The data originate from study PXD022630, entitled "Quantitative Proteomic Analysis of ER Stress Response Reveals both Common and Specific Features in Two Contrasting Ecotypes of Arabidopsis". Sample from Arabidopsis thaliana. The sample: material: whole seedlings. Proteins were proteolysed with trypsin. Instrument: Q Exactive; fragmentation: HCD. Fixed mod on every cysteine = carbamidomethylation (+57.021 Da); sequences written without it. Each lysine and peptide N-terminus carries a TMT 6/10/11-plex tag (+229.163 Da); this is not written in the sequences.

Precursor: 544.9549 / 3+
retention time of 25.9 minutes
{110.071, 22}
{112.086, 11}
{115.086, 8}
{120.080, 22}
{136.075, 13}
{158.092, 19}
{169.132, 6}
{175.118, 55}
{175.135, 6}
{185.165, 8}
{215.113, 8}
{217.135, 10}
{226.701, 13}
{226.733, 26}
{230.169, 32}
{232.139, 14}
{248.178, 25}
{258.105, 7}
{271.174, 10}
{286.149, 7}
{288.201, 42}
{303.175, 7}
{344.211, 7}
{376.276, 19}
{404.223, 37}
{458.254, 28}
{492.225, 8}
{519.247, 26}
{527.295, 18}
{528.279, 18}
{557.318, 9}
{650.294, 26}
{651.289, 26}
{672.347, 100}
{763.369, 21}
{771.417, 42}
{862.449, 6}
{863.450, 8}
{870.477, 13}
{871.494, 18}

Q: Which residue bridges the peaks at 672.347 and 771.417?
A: Subtraction gives 99.070, which matches the residue mass of valine (V) (99.068).

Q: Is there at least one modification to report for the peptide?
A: No, none.

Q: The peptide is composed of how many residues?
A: The peptide has 13 residues.

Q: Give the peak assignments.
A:
m/z 175.118: y1 +R
m/z 232.139: y2 +G
m/z 303.175: y3 +A
m/z 404.223: y4 +T
m/z 519.247: y5 +D
m/z 650.294: y6 +M
m/z 763.369: y7 +I
m/z 862.449: y8 +V
m/z 344.211: b1 +N
m/z 458.254: b2 +N
m/z 557.318: b3 +V
m/z 672.347: b4 +D
m/z 771.417: b5 +V
m/z 870.477: b6 +V
m/z 158.092: y1-NH3
m/z 215.113: y2-NH3
m/z 286.149: y3-NH3
m/z 112.086: imm. R-NH3
m/z 230.169: whole tag

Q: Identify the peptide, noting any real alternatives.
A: NNVDVVIMDTAGR
Confidence: 0.99
Next best: none found

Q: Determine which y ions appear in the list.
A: y1, y2, y3, y4, y5, y6, y7 and y8.